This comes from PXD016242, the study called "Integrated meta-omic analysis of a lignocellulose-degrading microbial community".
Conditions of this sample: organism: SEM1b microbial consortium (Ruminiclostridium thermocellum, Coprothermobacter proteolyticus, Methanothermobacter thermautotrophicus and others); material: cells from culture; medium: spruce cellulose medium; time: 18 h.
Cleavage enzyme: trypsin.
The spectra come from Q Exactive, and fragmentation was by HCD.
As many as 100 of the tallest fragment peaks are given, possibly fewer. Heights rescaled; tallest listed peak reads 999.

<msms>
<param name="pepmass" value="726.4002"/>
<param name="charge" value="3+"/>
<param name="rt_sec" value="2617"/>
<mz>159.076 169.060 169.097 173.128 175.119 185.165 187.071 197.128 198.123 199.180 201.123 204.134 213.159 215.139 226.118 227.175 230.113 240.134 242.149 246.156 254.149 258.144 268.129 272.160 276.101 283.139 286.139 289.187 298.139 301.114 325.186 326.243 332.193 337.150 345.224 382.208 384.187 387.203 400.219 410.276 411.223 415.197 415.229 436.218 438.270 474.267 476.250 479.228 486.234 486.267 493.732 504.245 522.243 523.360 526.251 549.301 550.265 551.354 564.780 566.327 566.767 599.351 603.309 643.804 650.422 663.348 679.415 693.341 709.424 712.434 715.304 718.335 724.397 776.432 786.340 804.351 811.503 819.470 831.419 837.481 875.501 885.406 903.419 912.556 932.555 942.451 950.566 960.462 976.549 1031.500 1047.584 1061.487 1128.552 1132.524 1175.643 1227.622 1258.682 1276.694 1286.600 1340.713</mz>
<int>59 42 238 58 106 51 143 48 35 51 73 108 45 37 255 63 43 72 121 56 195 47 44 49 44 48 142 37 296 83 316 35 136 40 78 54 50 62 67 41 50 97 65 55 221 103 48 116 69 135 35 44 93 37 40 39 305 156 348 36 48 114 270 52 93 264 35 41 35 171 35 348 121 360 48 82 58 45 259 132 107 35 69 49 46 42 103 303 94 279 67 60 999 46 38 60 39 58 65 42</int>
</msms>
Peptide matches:
- GTLQPQVLLVPAEIDEEVAR, near certain, 99%
Modified residues: none
Elemental formula: C96H161N25O32
Theoretical neutral mass: 2176.1739 Da
Matched intensity: 49%
Bonds covered: 16 of 19
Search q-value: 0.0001
Source protein: Adenosylhomocysteinase (ahcY, B5Y6W7)
Residues: 369-388
Explained peaks: {"y1+": 175.119, "y2+": 246.156, "y3+": 345.224, "y4+": 474.267, "y5+": 603.309, "y6+": 718.335, "y7+": 831.419, "y8+": 960.462, "y9+": 1031.500, "y10+": 1128.552, "y10++": 564.780, "y11+": 1227.622, "y12+": 1340.713, "b2+": 159.076, "b3+": 272.160, "b4+": 400.219, "b7+": 724.397, "b8+": 837.481, "b9+": 950.566, "y8-H2O+": 942.451, "b3-H2O+": 254.149, "b4-H2O+": 382.208, "b8-H2O+": 819.470, "b9-H2O+": 932.555, "internal-PAE": 298.139, "internal-PQV": 325.186, "internal-VLL": 326.243, "internal-PAEI": 411.223, "internal-PQVL": 438.270, "internal-PAEID": 526.251, "internal-PQVLL": 551.354, "internal-PQVLLV": 650.422}